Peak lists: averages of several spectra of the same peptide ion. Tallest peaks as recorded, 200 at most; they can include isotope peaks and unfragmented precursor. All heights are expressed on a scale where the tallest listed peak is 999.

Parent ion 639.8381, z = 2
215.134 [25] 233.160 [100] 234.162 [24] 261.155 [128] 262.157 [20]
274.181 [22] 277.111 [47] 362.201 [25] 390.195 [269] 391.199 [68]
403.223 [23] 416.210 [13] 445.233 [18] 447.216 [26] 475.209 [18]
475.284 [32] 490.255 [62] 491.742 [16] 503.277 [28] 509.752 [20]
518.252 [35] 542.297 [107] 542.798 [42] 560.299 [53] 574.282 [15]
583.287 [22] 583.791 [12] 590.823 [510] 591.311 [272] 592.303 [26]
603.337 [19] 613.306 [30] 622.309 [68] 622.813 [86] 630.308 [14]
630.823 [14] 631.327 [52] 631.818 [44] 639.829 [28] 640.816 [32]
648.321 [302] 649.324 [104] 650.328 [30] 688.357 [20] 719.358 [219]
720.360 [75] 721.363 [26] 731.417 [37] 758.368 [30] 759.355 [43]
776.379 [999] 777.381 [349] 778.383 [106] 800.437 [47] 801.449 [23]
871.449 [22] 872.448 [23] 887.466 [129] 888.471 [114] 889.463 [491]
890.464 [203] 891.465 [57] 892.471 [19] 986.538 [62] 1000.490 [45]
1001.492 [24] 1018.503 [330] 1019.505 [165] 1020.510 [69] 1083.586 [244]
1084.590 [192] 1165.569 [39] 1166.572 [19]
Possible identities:
1. LFEIGAGTSEVR - 0.99
Backbone bonds with an ion: 10 of 11
Residues the ladder does not order: V11-R12
Fragment assignments: 233.160 -> a2+, 234.162 -> a2+ M+1, 261.155 -> b2+, 262.157 -> b2+ M+1, 274.181 -> y2+, 277.111 -> internal FE, 362.201 -> a3+, 390.195 -> b3+, 391.199 -> b3+ M+1, 403.223 -> y3+, 445.233 -> y9++, 447.216 -> internal FEIG, 475.284 -> a4+, 490.255 -> y4+, 503.277 -> b4+, 509.752 -> y10++, 542.297 -> b5-H2O+, 560.299 -> b5+, 574.282 -> y5-NH3+, 583.287 -> y11++, 583.791 -> y11++ M+1, 603.337 -> a6+, 630.308 -> y6-H2O+, 630.823 -> parent-H2O++, 631.327 -> b6+, 639.829 -> parent++, 648.321 -> y6+, 649.324 -> y6+ M+1, 650.328 -> y6+ M+2, 688.357 -> b7+, 719.358 -> y7+, 720.360 -> y7+ M+1, 721.363 -> y7+ M+2, 758.368 -> y8-H2O+, 759.355 -> y8-NH3+, 776.379 -> y8+, 777.381 -> y8+ M+1, 778.383 -> y8+ M+2, 871.449 -> y9-H2O+, 872.448 -> y9-H2O+ M+1, 889.463 -> y9+, 890.464 -> y9+ M+1, 891.465 -> y9+ M+2, 892.471 -> y9+ M+3, 1000.490 -> y10-H2O+, 1001.492 -> y10-H2O+ M+1, 1018.503 -> y10+, 1019.505 -> y10+ M+1, 1020.510 -> y10+ M+2, 1165.569 -> y11+, 1166.572 -> y11+ M+1

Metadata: Biological source: Zea mays. Tandem mass spectra were obtained by CID.